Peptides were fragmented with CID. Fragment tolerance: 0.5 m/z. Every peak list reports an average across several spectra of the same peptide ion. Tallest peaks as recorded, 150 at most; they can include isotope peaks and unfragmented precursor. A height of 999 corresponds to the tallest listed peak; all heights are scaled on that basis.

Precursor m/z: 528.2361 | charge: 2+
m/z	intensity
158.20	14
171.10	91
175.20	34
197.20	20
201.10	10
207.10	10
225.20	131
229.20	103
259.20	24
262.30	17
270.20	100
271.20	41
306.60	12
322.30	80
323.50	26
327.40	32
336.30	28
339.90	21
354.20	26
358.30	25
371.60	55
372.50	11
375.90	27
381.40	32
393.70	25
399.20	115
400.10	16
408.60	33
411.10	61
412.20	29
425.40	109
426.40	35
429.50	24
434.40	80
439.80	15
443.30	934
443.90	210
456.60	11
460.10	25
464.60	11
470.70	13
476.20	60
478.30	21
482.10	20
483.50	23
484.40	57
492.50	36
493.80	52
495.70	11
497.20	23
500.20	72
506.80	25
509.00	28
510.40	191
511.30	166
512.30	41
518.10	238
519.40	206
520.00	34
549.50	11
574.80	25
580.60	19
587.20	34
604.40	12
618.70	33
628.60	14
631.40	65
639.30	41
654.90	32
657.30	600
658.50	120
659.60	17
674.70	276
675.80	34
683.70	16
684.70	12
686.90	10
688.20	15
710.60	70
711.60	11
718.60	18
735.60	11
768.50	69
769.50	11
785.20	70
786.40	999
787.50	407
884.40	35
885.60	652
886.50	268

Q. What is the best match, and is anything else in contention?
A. GIVEECCFR - 99%

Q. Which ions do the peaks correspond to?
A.
171.10  b2
175.20  y1
270.20  b3
322.30  y2
381.40  b4-H2O
399.20  b4
400.10  b4 isotope
425.40  y3
426.40  y3 isotope
443.30  y7^2+
510.40  b5-H2O
519.40  precursor-H2O^2+
631.40  b6
639.30  y5-H2O
657.30  y5
786.40  y6
787.50  y6 isotope
885.60  y7
886.50  y7 isotope